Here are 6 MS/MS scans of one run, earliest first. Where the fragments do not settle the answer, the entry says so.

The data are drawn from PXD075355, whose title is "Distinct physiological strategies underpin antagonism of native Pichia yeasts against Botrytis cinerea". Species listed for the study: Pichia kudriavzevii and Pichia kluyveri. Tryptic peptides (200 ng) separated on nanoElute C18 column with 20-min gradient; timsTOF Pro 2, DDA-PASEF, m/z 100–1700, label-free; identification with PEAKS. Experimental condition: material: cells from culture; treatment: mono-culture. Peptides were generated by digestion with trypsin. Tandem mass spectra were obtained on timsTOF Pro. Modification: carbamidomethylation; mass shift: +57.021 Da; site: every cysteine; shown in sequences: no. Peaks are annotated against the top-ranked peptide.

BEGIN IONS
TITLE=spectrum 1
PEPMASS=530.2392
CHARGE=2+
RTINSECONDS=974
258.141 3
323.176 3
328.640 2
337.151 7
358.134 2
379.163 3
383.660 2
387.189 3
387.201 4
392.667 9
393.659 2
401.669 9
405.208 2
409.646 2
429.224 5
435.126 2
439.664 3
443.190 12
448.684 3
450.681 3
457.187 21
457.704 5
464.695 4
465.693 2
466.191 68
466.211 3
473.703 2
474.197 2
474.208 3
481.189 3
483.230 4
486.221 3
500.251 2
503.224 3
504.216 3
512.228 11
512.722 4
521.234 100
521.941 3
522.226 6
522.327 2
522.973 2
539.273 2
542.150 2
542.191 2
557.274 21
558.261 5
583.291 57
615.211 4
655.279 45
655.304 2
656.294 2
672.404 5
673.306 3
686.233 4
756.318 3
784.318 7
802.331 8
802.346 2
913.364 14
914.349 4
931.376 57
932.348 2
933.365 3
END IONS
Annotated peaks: y6 at 686.233 | b6 at 655.279 | b7 at 784.318 | b8 at 913.364 | y3-H2O at 387.189 | y8-H2O 2+ at 464.695 | precursor-H2O 2+ at 521.234
Best match: LIFAGDEEK and a calcium ion in place of two protons (+37.947 Da), position not fixed by the fragments
Match probability: 0.90

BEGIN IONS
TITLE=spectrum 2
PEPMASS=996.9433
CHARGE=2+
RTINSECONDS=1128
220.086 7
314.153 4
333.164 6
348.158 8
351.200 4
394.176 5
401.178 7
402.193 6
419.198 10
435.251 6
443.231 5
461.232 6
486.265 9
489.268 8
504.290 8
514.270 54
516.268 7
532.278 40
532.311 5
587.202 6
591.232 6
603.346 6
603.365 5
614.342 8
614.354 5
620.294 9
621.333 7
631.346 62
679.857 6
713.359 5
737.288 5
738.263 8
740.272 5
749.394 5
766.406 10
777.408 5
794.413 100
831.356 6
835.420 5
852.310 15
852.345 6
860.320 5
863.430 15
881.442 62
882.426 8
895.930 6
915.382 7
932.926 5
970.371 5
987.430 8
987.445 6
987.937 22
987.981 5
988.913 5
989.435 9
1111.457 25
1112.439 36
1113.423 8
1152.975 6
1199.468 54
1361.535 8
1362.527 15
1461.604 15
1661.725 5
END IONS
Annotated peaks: y3 at 394.176 | y6 at 737.288 | y7 at 852.310 | y9 at 1112.439 | y10 at 1199.468 | y11 at 1362.527 | y12 at 1461.604 | y14 at 1661.725 | y14 2+ at 831.356 | b4 at 419.198 | b5 at 532.278 | b6 at 631.346 | b7 at 794.413 | b8 at 881.442 | y10-H2O 2+ at 591.232 | b3-H2O at 314.153 | b4-H2O at 401.178 | b5-H2O at 514.270 | b8-H2O at 863.430 | precursor-H2O 2+ at 987.937 | PYS internal at 348.158
Best match: APYSIVYSPYN(deam)NDNSCK
Match probability: 0.60
Close rivals: APYSIVYSPYNNDN(deam)SCK (prob. 0.20); APYSIVYSPYNN(deam)DNSCK (prob. 0.20)

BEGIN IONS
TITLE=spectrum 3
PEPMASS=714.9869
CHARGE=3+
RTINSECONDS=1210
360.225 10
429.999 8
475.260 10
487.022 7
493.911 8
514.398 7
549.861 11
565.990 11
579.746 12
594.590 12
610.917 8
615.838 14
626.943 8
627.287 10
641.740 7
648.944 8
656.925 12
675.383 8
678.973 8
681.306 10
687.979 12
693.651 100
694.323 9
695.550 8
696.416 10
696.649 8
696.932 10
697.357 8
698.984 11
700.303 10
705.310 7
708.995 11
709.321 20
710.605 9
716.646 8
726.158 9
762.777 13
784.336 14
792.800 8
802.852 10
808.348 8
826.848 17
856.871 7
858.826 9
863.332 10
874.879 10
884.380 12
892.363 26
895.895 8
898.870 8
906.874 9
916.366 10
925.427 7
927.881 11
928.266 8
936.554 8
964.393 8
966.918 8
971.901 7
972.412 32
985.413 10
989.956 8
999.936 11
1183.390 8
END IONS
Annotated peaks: -
Best match: no reliable match

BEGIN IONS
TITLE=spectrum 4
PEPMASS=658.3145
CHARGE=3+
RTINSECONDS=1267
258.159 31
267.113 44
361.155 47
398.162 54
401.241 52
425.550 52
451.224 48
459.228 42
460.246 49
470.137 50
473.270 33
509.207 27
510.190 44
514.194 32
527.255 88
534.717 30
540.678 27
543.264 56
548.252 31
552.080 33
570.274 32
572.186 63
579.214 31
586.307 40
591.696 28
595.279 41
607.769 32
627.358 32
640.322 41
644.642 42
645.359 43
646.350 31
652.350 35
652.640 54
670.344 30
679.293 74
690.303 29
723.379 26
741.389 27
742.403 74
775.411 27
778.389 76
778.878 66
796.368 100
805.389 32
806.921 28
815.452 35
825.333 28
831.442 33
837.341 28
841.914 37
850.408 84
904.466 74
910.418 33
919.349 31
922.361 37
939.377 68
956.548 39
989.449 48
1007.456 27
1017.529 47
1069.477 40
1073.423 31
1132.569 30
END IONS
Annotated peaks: y6 at 670.344 | y7 at 741.389 | y8 at 904.466 | y9 at 1017.529 | y13 2+ at 778.389 | y15 2+ at 850.408 | b3 at 361.155 | b6 at 679.293 | b9 at 1069.477 | y6-H2O at 652.350 | y7-H2O at 723.379 | b7-NH3 at 825.333 | b8-NH3 at 939.377 | precursor-NH3 3+ at 652.640
Best match: CLSGNFYNLYAEHIGSK
Match probability: 0.99

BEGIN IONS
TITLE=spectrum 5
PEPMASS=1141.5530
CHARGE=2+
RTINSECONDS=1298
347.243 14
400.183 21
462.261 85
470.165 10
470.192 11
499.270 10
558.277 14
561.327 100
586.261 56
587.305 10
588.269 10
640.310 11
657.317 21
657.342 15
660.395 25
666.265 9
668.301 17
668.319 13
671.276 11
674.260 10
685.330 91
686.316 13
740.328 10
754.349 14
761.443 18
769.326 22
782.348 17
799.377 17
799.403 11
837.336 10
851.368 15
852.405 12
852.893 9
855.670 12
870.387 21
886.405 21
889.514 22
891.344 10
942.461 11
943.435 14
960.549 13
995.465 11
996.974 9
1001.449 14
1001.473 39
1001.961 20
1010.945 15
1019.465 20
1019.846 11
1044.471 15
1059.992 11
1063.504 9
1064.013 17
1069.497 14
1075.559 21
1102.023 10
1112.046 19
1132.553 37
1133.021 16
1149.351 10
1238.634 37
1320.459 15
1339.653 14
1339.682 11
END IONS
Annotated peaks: y4 at 462.261 | y5 at 561.327 | y6 at 660.395 | y7 at 761.443 | y8 at 889.514 | y9 at 960.549 | y10 at 1075.559 | y11 at 1238.634 | y12 at 1339.682 | y19 2+ at 1063.504 | b4 at 400.183 | b5 at 586.261 | b6 at 685.330 | b7 at 799.377 | b8 at 886.405 | b9 at 943.435 | b10 at 1044.471 | b6-NH3 at 668.301 | b7-NH3 at 782.348 | a6 at 657.342 | precursor-H2O 2+ at 1132.553 | precursor-NH3 2+ at 1133.021 | y19 2+ 13C at 1064.013
Best match: VGNEWVNSGTYDAQTVVDTVK
Match probability: 0.99

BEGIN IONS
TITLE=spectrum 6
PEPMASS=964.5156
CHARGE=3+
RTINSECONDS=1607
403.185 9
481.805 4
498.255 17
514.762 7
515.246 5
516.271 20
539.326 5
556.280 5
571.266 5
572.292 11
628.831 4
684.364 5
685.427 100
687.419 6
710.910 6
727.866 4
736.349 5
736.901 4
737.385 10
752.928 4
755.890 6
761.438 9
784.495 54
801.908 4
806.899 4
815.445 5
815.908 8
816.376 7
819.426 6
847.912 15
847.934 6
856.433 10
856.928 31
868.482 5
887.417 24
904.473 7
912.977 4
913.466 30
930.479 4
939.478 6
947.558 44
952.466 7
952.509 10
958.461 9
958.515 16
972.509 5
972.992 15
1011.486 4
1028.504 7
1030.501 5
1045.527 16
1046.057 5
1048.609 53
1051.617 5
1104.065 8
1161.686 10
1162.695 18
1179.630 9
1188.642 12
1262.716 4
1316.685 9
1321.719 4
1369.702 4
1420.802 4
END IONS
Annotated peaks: y6 at 685.427 | y7 at 784.495 | y8 at 947.558 | y9 at 1048.609 | y10 at 1161.686 | y13 at 1420.802 | y13 2+ at 710.910 | y14 2+ at 761.438 | y24 2+ at 1188.642 | b4 at 403.185 | b5 at 516.271 | b9 at 816.376 | b10 at 887.417 | b11 at 958.461 | y14-NH3 2+ at 752.928 | y24-H2O 2+ at 1179.630 | b5-H2O at 498.255 | b12-H2O at 1011.486 | precursor-H2O 3+ at 958.515
Best match: TEATLGN(deam)GAAAALLDTGTTLTYVPTNLLK
Match probability: 0.85